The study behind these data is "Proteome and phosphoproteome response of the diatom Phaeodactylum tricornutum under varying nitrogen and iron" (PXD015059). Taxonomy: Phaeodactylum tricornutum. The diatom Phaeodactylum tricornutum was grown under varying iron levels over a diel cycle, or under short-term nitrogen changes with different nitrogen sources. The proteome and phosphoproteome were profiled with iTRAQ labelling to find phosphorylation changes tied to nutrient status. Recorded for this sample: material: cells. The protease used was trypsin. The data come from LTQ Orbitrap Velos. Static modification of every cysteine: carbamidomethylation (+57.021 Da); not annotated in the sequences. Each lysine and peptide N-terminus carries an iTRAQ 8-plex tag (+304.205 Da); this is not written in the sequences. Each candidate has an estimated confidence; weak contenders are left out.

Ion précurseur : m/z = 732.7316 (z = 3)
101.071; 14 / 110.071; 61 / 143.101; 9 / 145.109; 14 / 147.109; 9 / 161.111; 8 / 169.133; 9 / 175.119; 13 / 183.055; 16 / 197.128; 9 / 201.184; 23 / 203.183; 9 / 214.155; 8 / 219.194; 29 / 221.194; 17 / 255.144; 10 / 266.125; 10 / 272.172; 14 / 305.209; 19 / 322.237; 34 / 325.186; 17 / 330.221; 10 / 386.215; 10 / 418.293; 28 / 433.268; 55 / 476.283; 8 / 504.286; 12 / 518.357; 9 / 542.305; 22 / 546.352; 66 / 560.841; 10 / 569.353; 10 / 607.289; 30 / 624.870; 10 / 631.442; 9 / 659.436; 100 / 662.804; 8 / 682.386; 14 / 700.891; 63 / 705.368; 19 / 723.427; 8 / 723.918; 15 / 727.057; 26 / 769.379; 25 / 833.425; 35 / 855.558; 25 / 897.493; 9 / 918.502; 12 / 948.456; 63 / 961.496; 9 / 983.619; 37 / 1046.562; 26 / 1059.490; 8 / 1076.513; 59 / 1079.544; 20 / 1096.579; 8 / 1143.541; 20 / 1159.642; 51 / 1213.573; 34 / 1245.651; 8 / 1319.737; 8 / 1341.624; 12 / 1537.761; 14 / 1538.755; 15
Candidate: QLLPVQHQDQYGVNPR, very strong
PTMs: only the fixed ones | Elemental formula: C90[13C]7H154N29[15N]O28 | Calculated monoisotopic mass: 2195.1754 Da | Share of listed intensity explained: 63% | Bond coverage: 13 of 15 | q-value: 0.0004 | Protein: WW domain-containing protein (PHATRDRAFT_40080, B7GAE9) | Residues: 348-363 | Observed mass: 2195.173 Da
Annotated peaks:
101.071; 14 (imm Q) / 110.071; 61 (imm H) / 143.101; 9 (?) / 145.109; 14 (?) / 147.109; 9 (?) / 161.111; 8 (?) / 169.133; 9 (PV-CO internal) / 175.119; 13 (y1) / 183.055; 16 (?) / 197.128; 9 (PV internal) / 201.184; 23 (?) / 203.183; 9 (?) / 214.155; 8 (?) / 219.194; 29 (?) / 221.194; 17 (?) / 255.144; 10 (y2-NH3) / 266.125; 10 (QH internal) / 272.172; 14 (y2) / 305.209; 19 (?) / 322.237; 34 (?) / 325.186; 17 (PVQ internal) / 330.221; 10 (?) / 386.215; 10 (y3) / 418.293; 28 (?) / 433.268; 55 (b1) / 476.283; 8 (?) / 504.286; 12 (?) / 518.357; 9 (a2) / 542.305; 22 (y5) / 546.352; 66 (b2) / 560.841; 10 (b7^2) / 569.353; 10 (?) / 607.289; 30 (y10^2) / 624.870; 10 (b8^2) / 631.442; 9 (a3) / 659.436; 100 (b3) / 662.804; 8 (y11-NH3^2) / 682.386; 14 (b9^2) / 700.891; 63 (?) / 705.368; 19 (y6) / 723.427; 8 (?) / 723.918; 15 (?) / 727.057; 26 (p-NH3^3) / 769.379; 25 (y13^2) / 833.425; 35 (y7) / 855.558; 25 (b5) / 897.493; 9 (?) / 918.502; 12 (?) / 948.456; 63 (y8) / 961.496; 9 (?) / 983.619; 37 (b6) / 1046.562; 26 (?) / 1059.490; 8 (y9-NH3) / 1076.513; 59 (y9) / 1079.544; 20 (?) / 1096.579; 8 (?) / 1143.541; 20 (?) / 1159.642; 51 (?) / 1213.573; 34 (y10) / 1245.651; 8 (?) / 1319.737; 8 (?) / 1341.624; 12 (y11) / 1537.761; 14 (y13) / 1538.755; 15 (y13 13C)